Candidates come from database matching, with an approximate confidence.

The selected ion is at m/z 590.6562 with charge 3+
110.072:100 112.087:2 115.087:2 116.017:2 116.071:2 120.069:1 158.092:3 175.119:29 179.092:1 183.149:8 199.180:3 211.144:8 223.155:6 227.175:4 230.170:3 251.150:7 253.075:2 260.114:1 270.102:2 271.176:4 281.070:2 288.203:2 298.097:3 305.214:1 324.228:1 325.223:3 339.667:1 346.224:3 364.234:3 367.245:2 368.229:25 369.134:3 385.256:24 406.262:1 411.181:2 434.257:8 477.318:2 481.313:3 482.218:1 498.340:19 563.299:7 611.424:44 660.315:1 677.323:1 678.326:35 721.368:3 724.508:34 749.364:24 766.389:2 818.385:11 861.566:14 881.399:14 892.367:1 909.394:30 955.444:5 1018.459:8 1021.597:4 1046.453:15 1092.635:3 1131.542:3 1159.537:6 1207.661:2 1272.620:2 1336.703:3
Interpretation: (+304.21)-EEDAC(+57.02)HLIIPLR [confident, 99%]
Modifications: a TMTpro tag on the N-terminus and carbamidomethylation on C5 | Elemental formula: C71[13C]7H129N19[15N]2O23S | Mass error: +0.1 ppm | Explained intensity: 92% | Cleavages seen: 11 of 11 | Source protein: TBC1 domain family member 9B (TBC1D9B, Q66K14) | Protein's organism: Homo sapiens | Precursor neutral mass: 1768.947 Da | Order not fixed by the main ion series: none
Fragment annotation:
110.072 100 imm. H
112.087 2 imm. R-NH3
115.087 2 ?
116.017 2 ?
116.071 2 ?
120.069 1 ?
158.092 3 y1-NH3+
175.119 29 y1+
179.092 1 ?
183.149 8 internal-IP-CO
199.180 3 internal-LI-CO
211.144 8 internal-IP
223.155 6 internal-HL-CO
227.175 4 internal-LI
230.170 3 ?
251.150 7 internal-HL
253.075 2 ?
260.114 1 ?
270.102 2 internal-C(+57.02)H-CO
271.176 4 y2-NH3+
281.070 2 ?
288.203 2 y2+
298.097 3 internal-C(+57.02)H
305.214 1 whole tag
324.228 1 internal-IIP
325.223 3 ?
339.667 1 ?
346.224 3 ?
364.234 3 internal-HLI
367.245 2 y3-H2O+
368.229 25 y3-NH3+
369.134 3 internal-AC(+57.02)H
385.256 24 y3+
406.262 1 a1+
411.181 2 internal-C(+57.02)HL
434.257 8 b1+
477.318 2 internal-HLII
481.313 3 y4-NH3+
482.218 1 internal-AC(+57.02)HL
498.340 19 y4+
563.299 7 b2+
611.424 44 y5+
660.315 1 b3-H2O+
677.323 1 ?
678.326 35 b3+
721.368 3 a4+
724.508 34 y6+
749.364 24 b4+
766.389 2 ?
818.385 11 ?
861.566 14 y7+
881.399 14 a5+
892.367 1 ?
909.394 30 b5+
955.444 5 ?
1018.459 8 a6+
1021.597 4 y8+
1046.453 15 b6+
1092.635 3 y9+
1131.542 3 a7+
1159.537 6 b7+
1207.661 2 y10+
1272.620 2 b8+
1336.703 3 y11+

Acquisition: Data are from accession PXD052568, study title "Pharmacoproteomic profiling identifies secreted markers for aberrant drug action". Origin (species): Homo sapiens. The sample: strain: HepaRG. Protease for the digest: trypsin.